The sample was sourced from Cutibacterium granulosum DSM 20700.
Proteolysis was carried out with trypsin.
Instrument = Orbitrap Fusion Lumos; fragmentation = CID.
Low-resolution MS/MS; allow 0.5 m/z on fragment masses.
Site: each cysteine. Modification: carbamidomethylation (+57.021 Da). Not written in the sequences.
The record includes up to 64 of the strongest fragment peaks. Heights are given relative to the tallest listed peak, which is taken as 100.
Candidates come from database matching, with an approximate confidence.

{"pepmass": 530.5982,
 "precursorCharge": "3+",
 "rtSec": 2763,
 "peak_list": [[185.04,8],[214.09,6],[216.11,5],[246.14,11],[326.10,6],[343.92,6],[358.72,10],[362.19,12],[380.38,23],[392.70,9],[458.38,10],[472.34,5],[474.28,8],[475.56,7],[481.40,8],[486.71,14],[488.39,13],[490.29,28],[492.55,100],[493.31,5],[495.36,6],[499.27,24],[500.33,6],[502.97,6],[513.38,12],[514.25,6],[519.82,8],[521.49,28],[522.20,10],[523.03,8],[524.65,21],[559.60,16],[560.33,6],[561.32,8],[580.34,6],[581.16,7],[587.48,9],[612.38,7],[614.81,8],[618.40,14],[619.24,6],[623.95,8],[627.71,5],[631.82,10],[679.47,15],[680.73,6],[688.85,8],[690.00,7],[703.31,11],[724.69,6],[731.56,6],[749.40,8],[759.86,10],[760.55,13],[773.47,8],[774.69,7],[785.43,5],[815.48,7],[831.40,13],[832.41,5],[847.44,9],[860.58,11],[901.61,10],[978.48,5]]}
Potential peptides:
1) DPMKFPDFIHSQK - almost certain, 99%
Chemical formula: C73H108N18O20S
Mass error: +1.2 ppm
Explained intensity: 36%
Cleavages seen: 8 of 12
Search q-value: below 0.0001
Species: Cutibacterium granulosum
Fragment assignments: 362.19 y_3, 499.27 y_4, 612.38 y_5, 380.38 y_6(2+), 623.95 y_10(2+), 492.55 y_12(3+), 472.34 b_4, 358.72 b_6(2+), 831.40 b_7, 978.48 b_8, 326.10 b_3-H2O, 185.04 a_2, 524.65 precursor-H2O(3+), 500.33 y_4+i, 832.41 b_7+i